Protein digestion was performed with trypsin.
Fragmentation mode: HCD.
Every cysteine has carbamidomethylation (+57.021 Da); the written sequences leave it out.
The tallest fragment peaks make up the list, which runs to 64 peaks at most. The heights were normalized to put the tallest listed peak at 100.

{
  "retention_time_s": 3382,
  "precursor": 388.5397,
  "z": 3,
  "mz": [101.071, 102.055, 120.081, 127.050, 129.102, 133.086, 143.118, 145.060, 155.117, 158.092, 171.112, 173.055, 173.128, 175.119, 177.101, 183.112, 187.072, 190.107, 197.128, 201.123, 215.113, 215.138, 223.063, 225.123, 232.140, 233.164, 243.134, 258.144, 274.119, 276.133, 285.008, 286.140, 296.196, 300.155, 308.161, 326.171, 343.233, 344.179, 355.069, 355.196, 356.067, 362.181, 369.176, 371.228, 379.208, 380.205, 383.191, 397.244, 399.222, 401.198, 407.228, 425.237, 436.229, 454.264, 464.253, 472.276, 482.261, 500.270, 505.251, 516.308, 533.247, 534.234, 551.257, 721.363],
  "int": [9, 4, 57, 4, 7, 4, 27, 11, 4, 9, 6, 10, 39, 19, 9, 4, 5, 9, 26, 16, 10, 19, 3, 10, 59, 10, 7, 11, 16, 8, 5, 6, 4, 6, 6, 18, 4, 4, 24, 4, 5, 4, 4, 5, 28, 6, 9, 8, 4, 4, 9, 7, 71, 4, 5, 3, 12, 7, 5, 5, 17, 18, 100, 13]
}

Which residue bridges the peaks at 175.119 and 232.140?
Subtraction gives 57.021, which matches the residue mass of glycine (G) (57.021).

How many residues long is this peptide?
Its length is 11 residues.

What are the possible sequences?
  ELTVGIN[+0.9840]GFGR | 0.99

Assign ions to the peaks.
  102.055 a1
  120.081 imm. F
  143.118 int. GI-CO
  145.060 int. N[+0.9840]G-CO
  158.092 y1-NH3
  171.112 int. GI
  173.055 int. N[+0.9840]G
  173.128 int. TV-CO
  175.119 y1
  183.112 int. TV-H2O
  190.107 y3++
  201.123 int. TV
  215.113 y2-NH3
  215.138 a2
  225.123 b2-H2O
  232.140 y2
  243.134 b2
  258.144 int. TVG
  276.133 y5++
  286.140 int. GIN[+0.9840]
  326.171 b3-H2O
  344.179 b3
  362.181 y3-NH3
  371.228 int. LTVG
  379.208 y3
  425.237 b4-H2O
  436.229 y4
  472.276 a5
  482.261 b5-H2O
  500.270 b5
  534.234 y5-NH3
  551.257 y5
  721.363 y7

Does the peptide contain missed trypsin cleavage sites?
No.

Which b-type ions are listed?
b2, b3 and b5.

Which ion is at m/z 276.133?
m/z 276.133 is identified as y5++, representing the last 5 residues (NGFGR), charge 2+.

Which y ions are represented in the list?
y1, y2, y3, y4, y5 and y7.